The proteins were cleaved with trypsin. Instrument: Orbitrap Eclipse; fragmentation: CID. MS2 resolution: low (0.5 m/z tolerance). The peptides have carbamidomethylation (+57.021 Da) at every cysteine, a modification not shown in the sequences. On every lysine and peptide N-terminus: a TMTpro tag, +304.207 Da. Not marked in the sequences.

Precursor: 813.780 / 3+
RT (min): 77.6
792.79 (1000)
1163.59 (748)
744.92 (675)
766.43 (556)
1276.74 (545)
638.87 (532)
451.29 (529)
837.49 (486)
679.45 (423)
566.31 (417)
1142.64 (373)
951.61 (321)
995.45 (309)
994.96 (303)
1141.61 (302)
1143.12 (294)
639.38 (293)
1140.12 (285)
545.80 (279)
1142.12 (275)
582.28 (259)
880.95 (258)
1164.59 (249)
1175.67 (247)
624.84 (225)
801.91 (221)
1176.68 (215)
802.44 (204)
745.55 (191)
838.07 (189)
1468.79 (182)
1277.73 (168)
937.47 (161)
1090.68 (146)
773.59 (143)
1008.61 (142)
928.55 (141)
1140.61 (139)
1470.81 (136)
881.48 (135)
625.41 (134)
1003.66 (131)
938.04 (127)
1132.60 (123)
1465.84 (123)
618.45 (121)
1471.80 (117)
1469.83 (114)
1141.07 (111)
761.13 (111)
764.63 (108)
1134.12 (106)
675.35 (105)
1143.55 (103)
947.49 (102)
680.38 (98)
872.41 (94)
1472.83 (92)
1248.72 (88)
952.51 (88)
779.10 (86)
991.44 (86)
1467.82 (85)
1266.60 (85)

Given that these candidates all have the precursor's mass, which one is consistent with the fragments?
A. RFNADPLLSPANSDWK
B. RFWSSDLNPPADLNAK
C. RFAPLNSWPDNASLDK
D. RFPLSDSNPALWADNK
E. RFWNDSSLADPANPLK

RFAPLNSWPDNASLDK, choice C. How many b and y ions match? 3 for A, 4 for B, 19 for C, 6 for D and 4 for E.

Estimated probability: 0.99
Explained peaks:
1163.59 y8+
744.92 b10++
766.43 y4+
1276.74 b8+
638.87 b8++
451.29 y1+
837.49 y5+
679.45 y3+ or b3+
566.31 y2+
951.61 y6+
995.45 b15++
545.80 b7++
582.28 y8++
880.95 b13++ or y13++
1164.59 y8+ isotope
801.91 b11++
1277.73 b8+ isotope
937.47 b14++
1090.68 b7+
928.55 b14-H2O++
1470.81 b10-H2O+
1003.66 b6+
1471.80 b10-H2O+ isotope
675.35 y9++
952.51 y6+ isotope